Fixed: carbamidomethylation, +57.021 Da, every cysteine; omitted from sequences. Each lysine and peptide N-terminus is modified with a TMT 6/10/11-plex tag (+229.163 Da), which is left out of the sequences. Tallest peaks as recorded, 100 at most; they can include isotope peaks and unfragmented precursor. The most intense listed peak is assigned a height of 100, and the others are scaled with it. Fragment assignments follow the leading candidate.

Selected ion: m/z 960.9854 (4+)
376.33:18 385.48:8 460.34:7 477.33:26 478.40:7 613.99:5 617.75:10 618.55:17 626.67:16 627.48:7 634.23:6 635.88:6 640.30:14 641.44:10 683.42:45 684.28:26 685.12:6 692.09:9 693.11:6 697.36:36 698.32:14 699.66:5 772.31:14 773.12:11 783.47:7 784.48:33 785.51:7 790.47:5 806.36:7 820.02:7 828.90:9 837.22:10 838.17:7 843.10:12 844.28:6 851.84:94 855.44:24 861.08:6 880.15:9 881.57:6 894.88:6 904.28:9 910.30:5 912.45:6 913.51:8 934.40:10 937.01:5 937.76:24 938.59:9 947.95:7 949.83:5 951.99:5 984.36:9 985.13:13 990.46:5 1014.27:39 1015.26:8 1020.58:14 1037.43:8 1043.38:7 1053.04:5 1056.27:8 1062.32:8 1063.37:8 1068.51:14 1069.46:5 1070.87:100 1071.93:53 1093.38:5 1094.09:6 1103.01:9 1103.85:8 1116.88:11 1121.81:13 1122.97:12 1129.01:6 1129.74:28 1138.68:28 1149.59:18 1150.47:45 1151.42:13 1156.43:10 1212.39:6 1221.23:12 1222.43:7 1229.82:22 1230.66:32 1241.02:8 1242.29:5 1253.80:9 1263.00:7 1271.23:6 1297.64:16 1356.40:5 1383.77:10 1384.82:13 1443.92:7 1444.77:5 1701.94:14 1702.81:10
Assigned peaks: y1 +K at 376.33, y2 +T at 477.33, y3 +Y at 640.30, y4 +G at 697.36, y5 +S at 784.48, y6 +A at 855.44, y18 2+ at 1070.87, y20 2+ +GT at 1149.59, y21 2+ +C at 1229.82, b6 at 790.47, b8 +FM at 1068.51, b11 +TTL at 1383.77, b14 +CGT at 1701.94, b18 2+ at 1103.01, b19-H2O 2+ at 1129.01, b21-H2O 2+ at 1242.29, b6-H2O or b12 2+ at 772.31, y2 iso1 at 478.40, y4 iso1 at 698.32, y5 iso1 at 785.51, b8 iso1 at 1069.46, b14 iso1 at 1702.81
First choice: MVGEGSFMTTLCGTPEYIAPEIITSAASGYTK
P(correct): 90%
Chemical formula: C164[13C]8H272N36[15N]2O54S3; Calculated monoisotopic mass: 3839.9077 Da; Matched intensity: 30%; Cleavages seen: 12 of 31; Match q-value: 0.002; From protein: Serine/threonine-protein kinase Chk2 (PAPYR_4297, A0ABQ8UQF8); Residues: 311-342; Precursor neutral mass: 3839.912 Da; Residues the ladder does not order: M1-S6, F7-M8, T9-L11, G13-T14, P15-I18, A19-A26

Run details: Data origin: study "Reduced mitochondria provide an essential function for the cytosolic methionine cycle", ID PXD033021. Sample source (organism): Paratrimastix pyriformis. The enzyme used for digestion was trypsin. Instrument = Orbitrap Fusion; fragmentation = CID. MS2 resolution: low (0.5 m/z tolerance).